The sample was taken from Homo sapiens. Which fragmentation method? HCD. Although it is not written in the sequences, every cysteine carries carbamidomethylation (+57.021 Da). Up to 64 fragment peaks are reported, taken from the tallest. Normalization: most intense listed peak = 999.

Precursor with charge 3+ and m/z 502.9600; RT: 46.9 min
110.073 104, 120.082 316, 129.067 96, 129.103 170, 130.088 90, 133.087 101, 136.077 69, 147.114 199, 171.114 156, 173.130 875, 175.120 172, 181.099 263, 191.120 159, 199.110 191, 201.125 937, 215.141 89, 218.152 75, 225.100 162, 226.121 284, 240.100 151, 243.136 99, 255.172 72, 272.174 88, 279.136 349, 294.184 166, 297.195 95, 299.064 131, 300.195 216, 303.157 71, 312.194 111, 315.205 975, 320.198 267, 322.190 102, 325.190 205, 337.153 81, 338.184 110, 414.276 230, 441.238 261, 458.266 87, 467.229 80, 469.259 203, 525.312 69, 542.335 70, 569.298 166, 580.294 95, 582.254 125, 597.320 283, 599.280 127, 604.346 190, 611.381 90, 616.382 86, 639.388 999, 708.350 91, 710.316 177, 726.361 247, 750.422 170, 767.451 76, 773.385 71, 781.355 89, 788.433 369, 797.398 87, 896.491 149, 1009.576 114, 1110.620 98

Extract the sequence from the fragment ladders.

The neutral mass is 1505.858 Da for the 3+ precursor at m/z 502.9600.

y series (read from the C-terminus; start 19.018, water plus a proton):
y1 147.114: +128.096 = K
y2 218.152: +71.038 = A
y3 315.205: +97.053 = P
y4 414.276: +99.071 = V
y5 542.335: +128.059 = Q
y6 639.388: +97.053 = P
y7 767.451: +128.063 = Q
y8 896.491: +129.040 = E
y9 1009.576: +113.085 = L/I
y10 1110.620: +101.044 = T
Gap between the last y ion and the whole peptide (MH+): 396.25 = residues not identified by this step

The b ladder begins at 1.007 (a proton) and is read from the N-terminus:
b2 201.125: +200.118 = possibly L/I + S, or T + V
b3 300.195: +99.070 = V
b 611.381: +311.186 = residues not identified by this step

Across the two ladders, b 300.195 to the complement of y 1110.620: 97.06 = P

Combined: {200.118}VPTLEQPQVPAK. These steps give only the mass of each gap. L is written for L/I.

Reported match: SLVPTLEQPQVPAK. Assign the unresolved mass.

200.118 Da is SL, whose residues add up to 200.116.
The whole peptide comes to 1505.845 Da, against 1505.858 measured.

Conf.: confident, 99%
Peak labels:
  639.388 y6
  315.205 y3
  201.125 b2
  173.130 a2
  226.121 int. QP
  320.198 y6++
  181.099 int. PT-H2O
  441.238 int. PTLE
  414.276 y4
  300.195 b3
  325.190 int. PQV
  147.114 y1
  199.110 int. PT
  604.346 y11++
  750.422 y7-NH3
  129.103 y1-H2O
  294.184 int. PTL-H2O
  569.298 int. PTLEQ
  171.114 int. PT-CO
  896.491 y8
  1009.576 y9
  312.194 int. PTL
  243.136 int. LE
  1110.620 y10
  297.195 y3-H2O
  130.088 y1-NH3
  611.381 b6
  215.141 int. TL
  767.451 y7
  218.152 y2
  542.335 y5
  525.312 y5-NH3